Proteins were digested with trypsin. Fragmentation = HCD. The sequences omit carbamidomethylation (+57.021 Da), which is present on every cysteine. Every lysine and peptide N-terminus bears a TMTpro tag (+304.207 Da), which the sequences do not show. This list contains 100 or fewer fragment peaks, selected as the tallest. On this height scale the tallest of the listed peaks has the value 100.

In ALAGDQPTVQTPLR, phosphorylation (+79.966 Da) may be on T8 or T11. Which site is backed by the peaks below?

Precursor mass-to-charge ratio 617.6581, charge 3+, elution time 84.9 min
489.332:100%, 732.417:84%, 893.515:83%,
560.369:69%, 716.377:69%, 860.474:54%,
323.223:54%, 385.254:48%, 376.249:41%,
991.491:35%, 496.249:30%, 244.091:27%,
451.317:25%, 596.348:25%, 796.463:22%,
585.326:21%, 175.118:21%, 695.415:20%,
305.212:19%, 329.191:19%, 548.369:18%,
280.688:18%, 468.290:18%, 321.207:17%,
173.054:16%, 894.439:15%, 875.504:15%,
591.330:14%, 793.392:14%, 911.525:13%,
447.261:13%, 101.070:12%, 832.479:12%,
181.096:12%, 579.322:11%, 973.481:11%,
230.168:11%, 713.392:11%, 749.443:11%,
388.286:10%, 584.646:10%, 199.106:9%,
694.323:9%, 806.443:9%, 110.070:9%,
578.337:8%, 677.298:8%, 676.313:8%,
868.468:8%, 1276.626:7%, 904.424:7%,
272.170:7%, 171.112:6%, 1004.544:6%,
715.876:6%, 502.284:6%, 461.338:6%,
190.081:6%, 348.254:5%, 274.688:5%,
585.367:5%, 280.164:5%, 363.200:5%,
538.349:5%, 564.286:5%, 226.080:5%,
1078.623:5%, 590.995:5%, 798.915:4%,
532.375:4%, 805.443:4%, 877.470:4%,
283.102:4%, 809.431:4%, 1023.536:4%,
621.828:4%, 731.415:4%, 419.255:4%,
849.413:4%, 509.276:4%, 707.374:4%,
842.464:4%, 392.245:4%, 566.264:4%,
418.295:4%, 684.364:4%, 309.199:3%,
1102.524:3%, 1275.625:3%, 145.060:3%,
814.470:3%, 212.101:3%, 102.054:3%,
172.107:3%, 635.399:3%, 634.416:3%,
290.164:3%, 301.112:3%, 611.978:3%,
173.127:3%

The ions y4 at 566.264, y5 at 694.323 and y6 at 793.392 fit T11 and not T8. The modified site is T11, giving ALAGDQPTVQT[Phospho]PLR.

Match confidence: 0.99
Ion assignments:
* 101.07 = Imm-Q
* 145.06 = GD-CO internal
* 171.11 = PT-CO internal
* 173.05 = GD internal
* 175.12 = y1
* 181.10 = PT-H2O internal
* 199.11 = PT internal
* 244.09 = DQ internal
* 301.11 = GDQ internal
* 305.21 = cleaved tag
* 348.25 = a1
* 376.25 = b1
* 385.25 = y3
* 447.26 = y8-H3PO4++
* 461.34 = a2
* 468.29 = y4-H3PO4
* 489.33 = b2
* 496.25 = y8++
* 532.38 = a3
* 560.37 = b3
* 566.26 = y4
* 596.35 = y5-H3PO4
* 611.98 = p-NH3+++
* 676.31 = y5-H2O
* 677.30 = y5-NH3
* 694.32 = y5
* 695.42 = y6-H3PO4
* 732.42 = b5
* 793.39 = y6
* 796.46 = y7-H3PO4
* 832.48 = a6
* 842.46 = b6-H2O
* 860.47 = b6
* 893.52 = y8-H3PO4
* 894.44 = y7
* 973.48 = y8-H2O
* 991.49 = y8
* 1102.52 = y9-NH3